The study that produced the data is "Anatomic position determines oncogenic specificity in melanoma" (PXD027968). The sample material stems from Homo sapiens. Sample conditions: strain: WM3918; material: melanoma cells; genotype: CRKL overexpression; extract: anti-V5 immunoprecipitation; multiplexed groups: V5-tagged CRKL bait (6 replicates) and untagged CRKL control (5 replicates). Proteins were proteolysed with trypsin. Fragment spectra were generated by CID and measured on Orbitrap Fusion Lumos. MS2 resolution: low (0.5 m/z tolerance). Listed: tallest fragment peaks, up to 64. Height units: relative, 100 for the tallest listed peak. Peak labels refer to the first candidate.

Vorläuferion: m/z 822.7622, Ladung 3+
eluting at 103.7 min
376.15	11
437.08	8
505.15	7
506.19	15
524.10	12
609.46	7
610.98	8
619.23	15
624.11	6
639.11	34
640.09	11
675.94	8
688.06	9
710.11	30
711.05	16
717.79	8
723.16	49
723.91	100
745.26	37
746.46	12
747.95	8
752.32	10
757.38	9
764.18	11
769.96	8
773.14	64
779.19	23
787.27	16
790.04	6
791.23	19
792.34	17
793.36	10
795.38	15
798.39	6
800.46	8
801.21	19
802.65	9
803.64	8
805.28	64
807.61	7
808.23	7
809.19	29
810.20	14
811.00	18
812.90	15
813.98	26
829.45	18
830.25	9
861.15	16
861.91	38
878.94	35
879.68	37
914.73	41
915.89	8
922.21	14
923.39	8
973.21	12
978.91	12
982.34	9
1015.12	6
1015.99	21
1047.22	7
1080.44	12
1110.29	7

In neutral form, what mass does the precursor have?
2465.265 Da, i.e. (m/z − 1.00728) × 3.

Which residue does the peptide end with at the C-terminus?
Arginine, symbol R.

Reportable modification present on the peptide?
Yes, it is modified: a TMT 6/10/11-plex tag on the N-terminus.

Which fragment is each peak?
437.08 y3+, 524.10 y4+, 639.11 y5+, 710.11 y6+, 809.19 y7+, 922.21 y8+, 610.98 y11++, 812.90 y15++, 861.91 y16++, 745.26 b5+, 688.06 b11++, 723.16 b12++, 773.14 b13++, 829.45 b14++, 878.94 b15++, 914.73 b16++, 506.19 y4-H2O+, 791.23 y7-H2O+, 640.09 y5+ 13C, 711.05 y6+ 13C, 810.20 y7+ 13C, 923.39 y8+ 13C

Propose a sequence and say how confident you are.
[TMT6plex]-GAEEEPPPPLQAVLVADSFDR - 99%

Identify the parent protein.
Translation initiation factor eIF2B subunit epsilon (EIF2B5, Q13144), residues 34 to 54.

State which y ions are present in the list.
y3, y4, y5, y6, y7, y8, y11, y15 and y16.

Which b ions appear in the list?
b5, b11, b12, b13, b14, b15 and b16.